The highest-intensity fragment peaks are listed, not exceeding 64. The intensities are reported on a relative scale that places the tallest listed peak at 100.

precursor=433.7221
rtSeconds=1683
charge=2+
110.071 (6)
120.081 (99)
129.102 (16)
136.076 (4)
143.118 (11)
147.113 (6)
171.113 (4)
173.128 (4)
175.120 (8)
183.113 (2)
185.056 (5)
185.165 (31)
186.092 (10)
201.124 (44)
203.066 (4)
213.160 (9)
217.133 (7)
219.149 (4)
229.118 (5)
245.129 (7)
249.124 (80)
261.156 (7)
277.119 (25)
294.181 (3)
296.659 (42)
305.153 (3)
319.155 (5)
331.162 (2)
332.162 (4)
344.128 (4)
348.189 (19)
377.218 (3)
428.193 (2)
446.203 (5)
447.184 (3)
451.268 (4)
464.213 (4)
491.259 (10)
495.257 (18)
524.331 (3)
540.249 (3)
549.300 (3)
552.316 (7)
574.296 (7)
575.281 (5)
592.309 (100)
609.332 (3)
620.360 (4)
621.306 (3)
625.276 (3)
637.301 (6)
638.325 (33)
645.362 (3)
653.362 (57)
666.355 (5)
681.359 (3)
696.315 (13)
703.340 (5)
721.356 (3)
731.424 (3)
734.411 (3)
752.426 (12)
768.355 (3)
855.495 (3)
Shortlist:
* DIFNTTR (prob. 0.90)
PTMs: none | Chemical formula: C37H59N11O13 | Monoisotopic mass: 865.4294 Da | Matched intensity: 28% | Backbone bonds with an ion: 4 of 6 | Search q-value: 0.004 | Taxon: Mus musculus | Residues whose order the peaks leave open: D1-I2
What each peak is: 175.120: y1; 377.218: y3; 491.259: y4; 638.325: y5; 229.118: b2; 621.306: y5-NH3; 201.124: a2; 348.189: a3; 464.213: FNTT internal; 120.081: F immonium

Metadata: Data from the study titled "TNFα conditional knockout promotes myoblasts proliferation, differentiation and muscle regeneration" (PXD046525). The material is from Mus musculus. Experimental condition: material: primary myoblasts; genotype: floxed control (Tnf flox); time: 2 days differentiation; extract: cytoplasmic protein fraction. Digest: trypsin. Fragment spectra were generated by HCD and measured on Orbitrap Exploris 480.